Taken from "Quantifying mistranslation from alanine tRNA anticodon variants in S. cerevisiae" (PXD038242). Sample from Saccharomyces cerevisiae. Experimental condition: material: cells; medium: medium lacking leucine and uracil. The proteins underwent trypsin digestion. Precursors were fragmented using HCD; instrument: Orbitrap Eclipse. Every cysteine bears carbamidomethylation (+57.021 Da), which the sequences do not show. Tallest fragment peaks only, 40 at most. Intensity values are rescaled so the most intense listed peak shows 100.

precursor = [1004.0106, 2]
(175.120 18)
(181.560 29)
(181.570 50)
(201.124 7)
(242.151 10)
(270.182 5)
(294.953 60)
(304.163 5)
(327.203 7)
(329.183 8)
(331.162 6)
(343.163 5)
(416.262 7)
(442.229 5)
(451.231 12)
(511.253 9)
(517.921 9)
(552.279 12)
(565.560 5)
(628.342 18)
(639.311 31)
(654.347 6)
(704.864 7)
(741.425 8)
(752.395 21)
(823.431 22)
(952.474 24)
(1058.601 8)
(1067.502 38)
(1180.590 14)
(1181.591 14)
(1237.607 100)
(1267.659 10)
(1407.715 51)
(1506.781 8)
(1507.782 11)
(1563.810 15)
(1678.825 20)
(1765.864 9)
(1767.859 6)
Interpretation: GALSNGVK[+43.0058]GLDEALSTFER (0.90)
Formula: C85H139N25O31
Calculated monoisotopic mass: 2006.0069 Da
Share of listed intensity explained: 51%
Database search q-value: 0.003
Protein match: Serine/threonine-protein phosphatase 2B catalytic subunit A2 (CMP2, P14747)
Taxon: Saccharomyces cerevisiae
Neutral mass: 2006.007 Da
Residues the ladder does not order: G1-L3, N5-G6
Peak identities: y(1) at 175.120; internal LS at 201.124; b(3) at 242.151; y(2) at 304.163; b(4) at 329.183; y(3) at 451.231; y(4) at 552.279; y(5) at 639.311; y(12)++ at 704.864; y(6) at 752.395; y(7) at 823.431; y(8) at 952.474; y(9) at 1067.502; y(10) at 1180.590; y(10) isotope at 1181.591; y(11) at 1237.607; y(13) at 1507.782; y(16) at 1765.864